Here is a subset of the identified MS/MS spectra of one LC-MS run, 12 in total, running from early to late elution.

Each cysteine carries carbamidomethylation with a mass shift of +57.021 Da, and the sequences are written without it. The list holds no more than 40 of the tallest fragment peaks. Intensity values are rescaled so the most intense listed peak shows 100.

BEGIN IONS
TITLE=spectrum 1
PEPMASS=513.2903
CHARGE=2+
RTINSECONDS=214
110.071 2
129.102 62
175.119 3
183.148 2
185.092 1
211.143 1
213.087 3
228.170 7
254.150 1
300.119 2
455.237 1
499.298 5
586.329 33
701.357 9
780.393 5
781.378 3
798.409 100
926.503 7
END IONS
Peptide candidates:
* VKPDSPLNR	0.99
Theoretical neutral mass: 1024.5665 Da
Observed mass: 1024.566 Da
Fragment assignments:
y_1 175.119
y_4 499.298
y_5 586.329
y_6 701.357
y_7 798.409
y_8 926.503
b_2 228.170
y_7-H2O 780.393
y_7-NH3 781.378
y_8-NH3++ 455.237
b_2-NH3 211.143
internal-SP 185.092
internal-PD 213.087
internal-PDS 300.119

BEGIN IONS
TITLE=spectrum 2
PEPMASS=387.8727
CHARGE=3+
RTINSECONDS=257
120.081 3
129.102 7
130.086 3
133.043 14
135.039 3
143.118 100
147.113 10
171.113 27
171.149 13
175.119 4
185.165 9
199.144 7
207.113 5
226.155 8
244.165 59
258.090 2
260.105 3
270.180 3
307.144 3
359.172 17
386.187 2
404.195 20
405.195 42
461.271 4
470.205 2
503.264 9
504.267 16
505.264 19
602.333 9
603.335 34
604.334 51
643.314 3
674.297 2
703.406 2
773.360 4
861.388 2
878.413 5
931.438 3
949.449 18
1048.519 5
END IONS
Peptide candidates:
* LVASMEEARR	0.90
Theoretical neutral mass: 1160.5972 Da
Observed mass: 1160.596 Da
Fragment assignments:
y_1 175.119
y_7 878.413
y_8 949.449
y_9 1048.519
y_5-NH3 643.314
y_6-H2O 773.360
y_7-NH3 861.388
y_8-H2O 931.438
a_2 185.165

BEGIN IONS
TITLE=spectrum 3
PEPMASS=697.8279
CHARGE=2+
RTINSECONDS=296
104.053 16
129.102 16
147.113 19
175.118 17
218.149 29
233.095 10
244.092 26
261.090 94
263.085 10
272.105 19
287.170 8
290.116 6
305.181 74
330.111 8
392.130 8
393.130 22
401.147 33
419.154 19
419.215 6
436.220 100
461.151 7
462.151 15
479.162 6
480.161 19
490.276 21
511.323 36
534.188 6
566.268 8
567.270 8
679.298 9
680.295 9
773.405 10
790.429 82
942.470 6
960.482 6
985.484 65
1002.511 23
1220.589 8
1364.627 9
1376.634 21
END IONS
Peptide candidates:
* SSSMPDSGRPAFR	0.99
Theoretical neutral mass: 1393.6408 Da
Observed mass: 1393.641 Da
Fragment assignments:
y_1 175.118
y_4 490.276
y_7 790.429
y_9 1002.511
y_11 1220.589
y_7-NH3 773.405
y_9-NH3 985.484
b_3-H2O 244.092
Imm-M 104.053

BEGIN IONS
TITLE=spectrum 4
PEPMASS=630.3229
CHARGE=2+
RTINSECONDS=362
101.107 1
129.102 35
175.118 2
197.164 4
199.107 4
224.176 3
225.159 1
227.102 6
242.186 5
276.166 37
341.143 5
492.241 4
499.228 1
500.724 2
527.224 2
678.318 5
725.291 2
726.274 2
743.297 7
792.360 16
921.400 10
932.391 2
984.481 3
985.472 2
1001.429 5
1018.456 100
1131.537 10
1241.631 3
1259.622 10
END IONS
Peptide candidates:
* KLPENWTDTR	0.99
Theoretical neutral mass: 1258.6306 Da
Observed mass: 1258.631 Da
Fragment assignments:
y_1 175.118
y_2 276.166
y_4 492.241
y_5 678.318
y_6 792.360
y_7 921.400
y_8 1018.456
y_9 1131.537
b_2 242.186
b_8 984.481
y_8-NH3 1001.429
y_8-H2O++ 500.724
b_2-H2O 224.176
b_2-NH3 225.159
a_1 101.107
internal-PE-CO 199.107
internal-PE 227.102
internal-PEN 341.143
internal-PENW 527.224
internal-PENWTD 743.297

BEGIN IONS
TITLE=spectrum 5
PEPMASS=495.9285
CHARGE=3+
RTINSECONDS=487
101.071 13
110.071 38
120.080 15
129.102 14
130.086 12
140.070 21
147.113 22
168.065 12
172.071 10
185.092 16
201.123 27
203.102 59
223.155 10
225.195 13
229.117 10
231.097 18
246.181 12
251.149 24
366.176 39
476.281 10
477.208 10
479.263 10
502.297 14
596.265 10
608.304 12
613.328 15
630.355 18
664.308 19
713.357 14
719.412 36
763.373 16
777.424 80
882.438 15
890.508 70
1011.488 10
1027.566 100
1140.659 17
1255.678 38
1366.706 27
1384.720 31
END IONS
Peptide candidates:
* TEDIHLFQQQVK	0.99
Theoretical neutral mass: 1484.7623 Da
Observed mass: 1484.764 Da
Fragment assignments:
y_1 147.113
y_2 246.181
y_4 502.297
y_5 630.355
y_6 777.424
y_7 890.508
y_8 1027.566
y_9 1140.659
y_10 1255.678
y_11 1384.720
b_2 231.097
b_5 596.265
y_1-H2O 129.102
y_1-NH3 130.086
y_5-NH3 613.328
y_11-H2O 1366.706
a_2 203.102
internal-DI-CO 201.123
internal-IH-CO 223.155
internal-DI 229.117
internal-IH 251.149
internal-DIH 366.176
internal-DIHL 479.263
Imm-Q 101.071
Imm-H 110.071
Imm-F 120.080

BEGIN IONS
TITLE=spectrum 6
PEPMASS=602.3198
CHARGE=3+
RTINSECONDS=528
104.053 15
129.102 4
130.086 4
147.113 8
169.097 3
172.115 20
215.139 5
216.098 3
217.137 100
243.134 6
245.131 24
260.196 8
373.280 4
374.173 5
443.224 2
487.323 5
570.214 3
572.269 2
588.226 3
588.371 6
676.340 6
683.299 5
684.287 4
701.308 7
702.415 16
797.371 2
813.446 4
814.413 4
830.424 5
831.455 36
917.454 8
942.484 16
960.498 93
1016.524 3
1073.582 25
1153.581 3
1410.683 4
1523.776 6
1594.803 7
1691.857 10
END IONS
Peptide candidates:
* LPALGEAHVSPEVATADK	0.90
Theoretical neutral mass: 1803.9367 Da
Observed mass: 1803.938 Da
Fragment assignments:
y_1 147.113
y_8 830.424
y_9 917.454
y_10 1016.524
y_11 1153.581
y_14 1410.683
y_15 1523.776
y_16 1594.803
y_17 1691.857
y_1-H2O 129.102
y_1-NH3 130.086

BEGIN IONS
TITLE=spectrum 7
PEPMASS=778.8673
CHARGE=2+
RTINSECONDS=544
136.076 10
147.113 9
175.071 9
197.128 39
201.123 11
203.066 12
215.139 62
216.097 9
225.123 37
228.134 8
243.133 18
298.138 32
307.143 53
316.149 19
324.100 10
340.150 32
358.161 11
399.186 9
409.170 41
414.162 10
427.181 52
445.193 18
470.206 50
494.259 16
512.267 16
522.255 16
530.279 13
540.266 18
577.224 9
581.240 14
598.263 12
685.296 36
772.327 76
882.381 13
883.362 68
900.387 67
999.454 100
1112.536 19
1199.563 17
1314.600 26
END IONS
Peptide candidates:
* ELDSLVQSSQYCK	0.99
Theoretical neutral mass: 1555.7188 Da
Observed mass: 1555.720 Da
Fragment assignments:
y_1 147.113
y_2 307.143
y_3 470.206
y_4 598.263
y_5 685.296
y_6 772.327
y_7 900.387
y_8 999.454
y_9 1112.536
y_10 1199.563
y_11 1314.600
b_2 243.133
b_3 358.161
b_4 445.193
y_4-NH3 581.240
y_7-H2O 882.381
y_7-NH3 883.362
b_2-H2O 225.123
b_3-H2O 340.150
b_4-H2O 427.181
b_5-H2O 540.266
a_2 215.139
internal-SS 175.071
internal-SL 201.123
internal-DS 203.066
internal-QS 216.097
internal-VQ 228.134
internal-LDS-H2O 298.138
internal-LDS 316.149
internal-YC 324.100
Imm-Y 136.076

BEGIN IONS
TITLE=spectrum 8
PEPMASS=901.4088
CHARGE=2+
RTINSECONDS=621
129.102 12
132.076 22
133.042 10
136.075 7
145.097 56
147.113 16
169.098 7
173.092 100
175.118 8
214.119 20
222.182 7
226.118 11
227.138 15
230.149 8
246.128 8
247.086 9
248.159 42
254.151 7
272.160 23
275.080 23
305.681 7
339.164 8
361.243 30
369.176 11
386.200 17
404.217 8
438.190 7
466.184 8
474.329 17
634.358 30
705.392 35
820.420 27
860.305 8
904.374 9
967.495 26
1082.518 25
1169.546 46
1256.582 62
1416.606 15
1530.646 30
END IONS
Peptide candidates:
* TAVNCSSDFDACLITK	0.99
Theoretical neutral mass: 1800.8022 Da
Observed mass: 1800.803 Da
Fragment assignments:
y_1 147.113
y_2 248.159
y_3 361.243
y_4 474.329
y_5 634.358
y_6 705.392
y_7 820.420
y_8 967.495
y_9 1082.518
y_10 1169.546
y_11 1256.582
y_12 1416.606
y_13 1530.646
b_2 173.092
b_3 272.160
b_4 386.200
y_1-H2O 129.102
y_2-H2O 230.149
b_3-H2O 254.151
b_4-NH3 369.176
a_2 145.097
internal-VN 214.119
internal-NC-CO 247.086
internal-NC 275.080
Imm-C(cam) 133.042

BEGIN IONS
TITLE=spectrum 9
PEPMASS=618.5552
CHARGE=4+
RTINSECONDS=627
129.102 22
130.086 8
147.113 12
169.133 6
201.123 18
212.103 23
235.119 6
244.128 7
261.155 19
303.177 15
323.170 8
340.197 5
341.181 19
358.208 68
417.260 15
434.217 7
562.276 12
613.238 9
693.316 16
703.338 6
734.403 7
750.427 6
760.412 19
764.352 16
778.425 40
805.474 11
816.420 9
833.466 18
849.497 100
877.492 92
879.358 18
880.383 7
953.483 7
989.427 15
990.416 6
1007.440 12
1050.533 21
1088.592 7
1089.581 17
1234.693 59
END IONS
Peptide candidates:
* SAMAHDPISPVLSDPHLDAVDQR	0.90
Theoretical neutral mass: 2470.1911 Da
Observed mass: 2470.192 Da
Fragment assignments:
y_2 303.177
y_6 703.338
y_7 816.420
y_8 953.483
y_9 1050.533
b_6 613.238

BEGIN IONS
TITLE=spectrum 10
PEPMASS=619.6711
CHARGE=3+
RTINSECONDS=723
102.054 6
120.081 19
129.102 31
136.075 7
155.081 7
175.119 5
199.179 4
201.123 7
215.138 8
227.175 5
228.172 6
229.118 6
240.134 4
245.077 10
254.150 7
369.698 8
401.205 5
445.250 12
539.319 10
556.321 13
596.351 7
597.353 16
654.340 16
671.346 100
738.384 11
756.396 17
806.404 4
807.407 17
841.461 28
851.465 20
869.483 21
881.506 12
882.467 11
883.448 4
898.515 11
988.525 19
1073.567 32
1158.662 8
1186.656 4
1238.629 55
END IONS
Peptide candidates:
* RPSSLQSLFGLPEAAGAR	0.90
Theoretical neutral mass: 1855.9904 Da
Observed mass: 1855.991 Da
Fragment assignments:
y_1 175.119
y_5 445.250
y_7 671.346
y_9 841.461
y_10 988.525
b_7 756.396
b_8 869.483
b_10 1073.567
b_11 1186.656
b_7-H2O 738.384
b_7-H2O++ 369.698
b_8-H2O 851.465
a_11 1158.662
internal-SL 201.123
Imm-E 102.054
Imm-F 120.081

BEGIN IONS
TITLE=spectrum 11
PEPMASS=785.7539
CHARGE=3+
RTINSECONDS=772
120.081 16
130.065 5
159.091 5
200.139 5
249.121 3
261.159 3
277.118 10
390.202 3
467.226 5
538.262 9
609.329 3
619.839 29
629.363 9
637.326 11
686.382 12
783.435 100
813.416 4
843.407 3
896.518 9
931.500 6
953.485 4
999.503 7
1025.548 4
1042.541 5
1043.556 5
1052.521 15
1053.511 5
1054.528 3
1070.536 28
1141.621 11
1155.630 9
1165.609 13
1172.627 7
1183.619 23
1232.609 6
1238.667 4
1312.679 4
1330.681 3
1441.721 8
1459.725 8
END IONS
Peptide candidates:
* QVGSRPTSWALFELPGPSQAVK	0.90
Theoretical neutral mass: 2354.2383 Da
Observed mass: 2354.240 Da
Fragment assignments:
y_6 629.363
y_7 686.382
y_8 783.435
y_9 896.518
y_10 1025.548
y_11 1172.627
b_8 813.416
b_9 999.503
b_10 1070.536
b_11 1183.619
b_12 1330.681
b_13 1459.725
b_10-H2O 1052.521
b_10-NH3 1053.511
b_11-H2O 1165.609
b_12-H2O 1312.679
b_13-H2O 1441.721
a_2 200.139
a_10 1042.541
a_11 1155.630
internal-FE-CO 249.121
internal-LF 261.159
internal-FE 277.118
internal-LFE 390.202
internal-PGPSQ 467.226
internal-PGPSQA 538.262
Imm-F 120.081
Imm-W 159.091

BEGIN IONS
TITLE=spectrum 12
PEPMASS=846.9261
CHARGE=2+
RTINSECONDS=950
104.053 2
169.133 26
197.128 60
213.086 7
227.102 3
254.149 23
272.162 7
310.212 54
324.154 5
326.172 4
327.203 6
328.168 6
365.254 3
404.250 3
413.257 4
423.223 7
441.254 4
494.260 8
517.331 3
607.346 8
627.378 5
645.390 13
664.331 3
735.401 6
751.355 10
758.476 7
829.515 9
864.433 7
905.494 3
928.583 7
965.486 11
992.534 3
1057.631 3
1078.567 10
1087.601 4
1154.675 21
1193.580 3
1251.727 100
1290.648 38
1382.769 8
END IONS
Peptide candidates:
* LTGMPDLTLSFMNPR	0.99
Theoretical neutral mass: 1691.8375 Da
Observed mass: 1691.838 Da
Fragment assignments:
y_5 664.331
y_6 751.355
y_7 864.433
y_8 965.486
y_9 1078.567
y_10 1193.580
y_11 1290.648
b_3 272.162
b_2-H2O 197.128
b_3-H2O 254.149
internal-PDL 326.172
Imm-M 104.053

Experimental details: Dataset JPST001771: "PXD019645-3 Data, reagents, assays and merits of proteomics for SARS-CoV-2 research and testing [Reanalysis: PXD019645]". Protein cleavage by trypsin. Measurements were performed with Orbitrap Fusion Lumos as the instrument.